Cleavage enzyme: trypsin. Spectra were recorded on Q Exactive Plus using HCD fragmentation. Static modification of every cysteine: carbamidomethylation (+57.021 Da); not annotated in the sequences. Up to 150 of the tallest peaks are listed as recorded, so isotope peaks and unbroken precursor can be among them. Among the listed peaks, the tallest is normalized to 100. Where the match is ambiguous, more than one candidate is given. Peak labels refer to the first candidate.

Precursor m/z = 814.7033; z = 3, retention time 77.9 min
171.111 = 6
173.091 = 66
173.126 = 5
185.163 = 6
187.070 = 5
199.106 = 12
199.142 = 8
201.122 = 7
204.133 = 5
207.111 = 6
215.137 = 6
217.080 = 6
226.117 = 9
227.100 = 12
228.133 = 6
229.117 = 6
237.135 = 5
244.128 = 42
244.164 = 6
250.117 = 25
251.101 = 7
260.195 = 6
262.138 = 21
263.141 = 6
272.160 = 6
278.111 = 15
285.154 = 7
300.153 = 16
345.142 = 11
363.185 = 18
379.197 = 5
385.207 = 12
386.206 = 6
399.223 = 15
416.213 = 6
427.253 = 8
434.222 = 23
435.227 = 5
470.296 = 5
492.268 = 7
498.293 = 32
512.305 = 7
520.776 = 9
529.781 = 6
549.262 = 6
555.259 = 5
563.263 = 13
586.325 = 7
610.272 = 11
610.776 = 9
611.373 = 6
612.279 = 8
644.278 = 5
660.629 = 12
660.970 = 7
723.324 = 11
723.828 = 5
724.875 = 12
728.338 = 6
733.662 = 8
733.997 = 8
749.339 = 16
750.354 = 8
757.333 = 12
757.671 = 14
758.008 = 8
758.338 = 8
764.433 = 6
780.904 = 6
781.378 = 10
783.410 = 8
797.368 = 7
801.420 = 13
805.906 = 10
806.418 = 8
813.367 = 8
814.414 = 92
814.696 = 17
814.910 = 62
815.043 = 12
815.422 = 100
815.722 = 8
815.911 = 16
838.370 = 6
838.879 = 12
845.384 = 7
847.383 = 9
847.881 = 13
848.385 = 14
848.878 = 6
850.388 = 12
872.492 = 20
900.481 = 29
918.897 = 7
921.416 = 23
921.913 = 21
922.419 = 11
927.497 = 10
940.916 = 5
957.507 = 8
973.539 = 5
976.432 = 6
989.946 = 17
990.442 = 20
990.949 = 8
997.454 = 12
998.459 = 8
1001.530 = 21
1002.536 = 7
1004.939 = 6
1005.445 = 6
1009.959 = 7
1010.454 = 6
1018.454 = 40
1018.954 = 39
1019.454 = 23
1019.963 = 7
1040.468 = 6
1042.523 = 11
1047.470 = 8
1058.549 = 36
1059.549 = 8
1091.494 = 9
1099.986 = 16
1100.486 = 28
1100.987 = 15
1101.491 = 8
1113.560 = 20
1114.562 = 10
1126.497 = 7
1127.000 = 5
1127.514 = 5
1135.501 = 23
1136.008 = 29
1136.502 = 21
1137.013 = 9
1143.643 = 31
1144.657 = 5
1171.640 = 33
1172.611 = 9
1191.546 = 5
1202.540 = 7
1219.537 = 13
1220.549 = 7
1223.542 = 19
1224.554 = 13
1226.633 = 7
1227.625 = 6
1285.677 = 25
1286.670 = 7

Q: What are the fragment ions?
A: b2 173.09, b3-H2O 226.12, b3 244.13, y2 262.14, y2 iso1 263.14, y3 363.19, y4-H2O 416.21, y4 434.22, y4 iso1 435.23, y5 563.26, b11++ 610.27, b11++ iso1 610.78, y10++ 612.28, b13++ 723.32, b13++ iso1 723.83, y18+++ 733.66, y18+++ iso1 734.00, y6 749.34, y19+++ 757.33, y19+++ iso1 757.67, y19+++ iso2 758.01, y19+++ iso3 758.34, parent+++ 814.70, b15-H2O++ 838.37, b15-H2O++ iso1 838.88, b15++ 847.38, y14++ 847.88, y14++ iso1 848.39, y7 850.39, y15++ 921.42, y15++ iso1 921.91, y15++ iso2 922.42, y16++ 989.95, y16++ iso1 990.44, y16++ iso2 990.95, y8 997.45, y8 iso1 998.46, b17++ 1004.94, b17++ iso1 1005.45, y17++ 1018.45, y17++ iso1 1018.95, y17++ iso2 1019.45, y17++ iso3 1019.96, y18++ 1099.99, y18++ iso1 1100.49, y18++ iso2 1100.99, y18++ iso3 1101.49, y9 1126.50, y19++ 1135.50, y19++ iso1 1136.01, y19++ iso2 1136.50, y19++ iso3 1137.01, a11 1191.55, b11 1219.54, b11 iso1 1220.55, y10 1223.54, y10 iso1 1224.55

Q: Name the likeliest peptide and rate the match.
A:
1. TAAYGHFGREEPEFTWEATDK	99%